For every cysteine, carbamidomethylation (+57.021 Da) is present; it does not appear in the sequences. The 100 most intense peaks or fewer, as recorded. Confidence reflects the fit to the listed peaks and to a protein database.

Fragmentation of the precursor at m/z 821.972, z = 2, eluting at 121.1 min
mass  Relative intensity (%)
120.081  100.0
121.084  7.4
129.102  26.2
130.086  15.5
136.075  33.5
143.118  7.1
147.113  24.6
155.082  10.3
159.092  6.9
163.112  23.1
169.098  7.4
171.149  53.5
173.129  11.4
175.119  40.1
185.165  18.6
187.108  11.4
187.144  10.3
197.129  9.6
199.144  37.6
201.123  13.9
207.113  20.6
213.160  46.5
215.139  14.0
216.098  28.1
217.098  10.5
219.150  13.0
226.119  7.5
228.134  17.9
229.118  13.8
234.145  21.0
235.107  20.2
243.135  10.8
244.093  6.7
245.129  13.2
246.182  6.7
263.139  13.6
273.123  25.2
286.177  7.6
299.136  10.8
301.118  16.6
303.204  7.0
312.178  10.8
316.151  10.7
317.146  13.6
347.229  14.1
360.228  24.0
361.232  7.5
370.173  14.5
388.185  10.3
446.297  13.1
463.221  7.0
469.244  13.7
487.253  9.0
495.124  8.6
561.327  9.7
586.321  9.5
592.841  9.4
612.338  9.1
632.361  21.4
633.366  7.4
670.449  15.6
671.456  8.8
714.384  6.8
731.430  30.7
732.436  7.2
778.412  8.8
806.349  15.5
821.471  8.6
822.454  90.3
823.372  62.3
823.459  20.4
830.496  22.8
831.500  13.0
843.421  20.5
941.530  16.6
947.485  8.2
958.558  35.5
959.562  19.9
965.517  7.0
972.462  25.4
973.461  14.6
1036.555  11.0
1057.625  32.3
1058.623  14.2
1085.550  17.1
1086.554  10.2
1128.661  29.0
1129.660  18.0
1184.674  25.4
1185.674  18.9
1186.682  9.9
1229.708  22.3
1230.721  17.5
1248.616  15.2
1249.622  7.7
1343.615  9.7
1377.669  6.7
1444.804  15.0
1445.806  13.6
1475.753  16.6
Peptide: VVSQTAVQVVADVLSK, near certain
Modifications: none | Share of listed intensity explained: 34% | Backbone bonds with an ion: 14 of 15 | Observed mass: 1641.929 Da | Peptide ends: one end was not made by the enzyme | Order not shown by the fragments: none
Marked peaks: y1 = 147.11, y2 = 234.15, y3 = 347.23, y4 = 446.30, y5 = 561.33, y6 = 632.36, y7 = 731.43, y8 = 830.50, y9 = 958.56, y10 = 1057.63, y11 = 1128.66, y12 = 1229.71, y14 = 1444.80, b2 = 199.14, b3 = 286.18, b6 = 586.32, y1-H2O = 129.10, y1-NH3 = 130.09, y9-NH3 = 941.53, y14-NH3++ = 714.38, a2 = 171.15, int. SQT-H2O = 299.14, int. SQT = 317.15, int. SQTA = 388.19, y6 iso1 = 633.37, y7 iso1 = 732.44, y8 iso1 = 831.50, y9 iso1 = 959.56, y10 iso1 = 1058.62, y11 iso1 = 1129.66, y12 iso1 = 1230.72, y14 iso1 = 1445.81

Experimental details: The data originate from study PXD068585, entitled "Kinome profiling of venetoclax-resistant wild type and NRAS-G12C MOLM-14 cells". Source species: Homo sapiens. Sample conditions: strain: MOLM-14; material: cells; genotype: NRAS G12C; extract: multiplexed kinase inhibitor bead enrichment. The peptides result from digestion with trypsin. Tandem mass spectra were obtained on Q Exactive HF by means of HCD fragmentation.